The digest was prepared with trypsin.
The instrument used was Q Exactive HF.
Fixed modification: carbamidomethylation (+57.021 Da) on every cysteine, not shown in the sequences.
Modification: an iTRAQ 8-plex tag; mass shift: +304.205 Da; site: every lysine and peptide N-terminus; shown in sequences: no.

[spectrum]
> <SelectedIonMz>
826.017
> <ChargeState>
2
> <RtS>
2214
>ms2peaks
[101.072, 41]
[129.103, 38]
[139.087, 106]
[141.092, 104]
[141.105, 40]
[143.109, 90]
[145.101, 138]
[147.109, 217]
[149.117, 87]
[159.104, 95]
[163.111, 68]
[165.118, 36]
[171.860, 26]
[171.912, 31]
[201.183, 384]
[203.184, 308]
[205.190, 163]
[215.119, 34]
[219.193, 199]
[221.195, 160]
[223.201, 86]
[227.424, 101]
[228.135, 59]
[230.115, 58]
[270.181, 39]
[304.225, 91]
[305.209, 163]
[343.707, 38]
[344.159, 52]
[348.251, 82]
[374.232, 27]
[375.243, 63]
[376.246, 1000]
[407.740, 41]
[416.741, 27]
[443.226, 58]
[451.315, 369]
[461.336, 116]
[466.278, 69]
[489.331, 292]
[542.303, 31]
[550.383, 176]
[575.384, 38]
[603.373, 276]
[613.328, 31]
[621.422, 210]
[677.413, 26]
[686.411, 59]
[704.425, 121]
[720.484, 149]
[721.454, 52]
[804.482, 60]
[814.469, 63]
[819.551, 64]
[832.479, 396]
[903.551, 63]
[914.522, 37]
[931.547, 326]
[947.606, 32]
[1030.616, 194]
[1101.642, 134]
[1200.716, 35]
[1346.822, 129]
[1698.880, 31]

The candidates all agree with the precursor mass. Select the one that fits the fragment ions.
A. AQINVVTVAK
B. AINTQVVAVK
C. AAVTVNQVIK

(B)
The matched b and y ions number 5 for A, 15 for B and 3 for C.

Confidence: 0.99
Annotation:
Q immonium: 101.072
internal VVA: 270.181
tag ion: 305.209
a1: 348.251
b1: 376.246
y1: 451.315
a2: 461.336
b2: 489.331
y2: 550.383
a3: 575.384
b3: 603.373
y3: 621.422
b4-H2O: 686.411
b4: 704.425
y4: 720.484
a5: 804.482
b5-H2O: 814.469
y5: 819.551
b5: 832.479
a6: 903.551
b6-NH3: 914.522
b6: 931.547
y6: 947.606
b7: 1030.616
b8: 1101.642
b9: 1200.716